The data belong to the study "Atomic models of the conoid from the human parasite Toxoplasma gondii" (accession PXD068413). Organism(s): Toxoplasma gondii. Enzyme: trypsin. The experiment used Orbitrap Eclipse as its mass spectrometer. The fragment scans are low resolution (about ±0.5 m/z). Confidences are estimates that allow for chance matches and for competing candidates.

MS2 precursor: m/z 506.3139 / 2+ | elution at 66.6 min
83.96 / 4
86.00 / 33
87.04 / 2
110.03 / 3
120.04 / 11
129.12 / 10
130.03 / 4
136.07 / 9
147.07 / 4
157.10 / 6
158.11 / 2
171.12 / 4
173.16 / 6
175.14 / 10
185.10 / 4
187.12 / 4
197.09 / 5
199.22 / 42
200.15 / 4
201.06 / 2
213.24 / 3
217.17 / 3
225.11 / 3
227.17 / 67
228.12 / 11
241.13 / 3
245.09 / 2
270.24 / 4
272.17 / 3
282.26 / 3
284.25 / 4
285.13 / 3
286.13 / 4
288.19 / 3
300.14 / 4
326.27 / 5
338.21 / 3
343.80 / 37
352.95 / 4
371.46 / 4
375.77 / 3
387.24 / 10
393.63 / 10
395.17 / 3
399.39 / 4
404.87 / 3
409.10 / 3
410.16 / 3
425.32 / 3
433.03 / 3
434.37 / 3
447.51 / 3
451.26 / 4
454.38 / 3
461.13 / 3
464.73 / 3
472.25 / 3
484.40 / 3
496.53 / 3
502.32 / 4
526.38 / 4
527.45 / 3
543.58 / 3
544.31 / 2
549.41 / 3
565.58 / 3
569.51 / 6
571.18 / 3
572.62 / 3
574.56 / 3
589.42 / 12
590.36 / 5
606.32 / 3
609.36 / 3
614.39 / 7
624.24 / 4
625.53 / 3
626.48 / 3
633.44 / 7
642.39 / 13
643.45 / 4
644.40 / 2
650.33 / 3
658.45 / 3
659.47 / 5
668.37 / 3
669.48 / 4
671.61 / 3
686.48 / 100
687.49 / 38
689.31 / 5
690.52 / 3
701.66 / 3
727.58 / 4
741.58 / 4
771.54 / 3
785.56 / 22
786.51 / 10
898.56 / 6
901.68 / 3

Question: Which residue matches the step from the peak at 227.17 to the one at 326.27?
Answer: The interval measures 99.10 and matches valine (V), residue mass 99.07.

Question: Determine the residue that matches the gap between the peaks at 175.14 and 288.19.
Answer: The gap equals 113.05 and corresponds to leucine or isoleucine (L/I), which has a residue mass of 113.08.

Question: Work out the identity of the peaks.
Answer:
157.10 → y1-H2O
175.14 → y1
199.22 → a2
227.17 → b2
270.24 → y2-H2O
288.19 → y2
326.27 → b3
343.80 → y6++
387.24 → y3
393.63 → y7++
502.32 → y4
589.42 → y5
590.36 → y5 isotope
668.37 → y6-H2O
686.48 → y6
687.49 → y6 isotope
785.56 → y7
786.51 → y7 isotope
898.56 → y8

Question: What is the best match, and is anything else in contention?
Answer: LLVPSDVLR
Match confidence: firm, 99%

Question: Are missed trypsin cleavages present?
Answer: None were missed.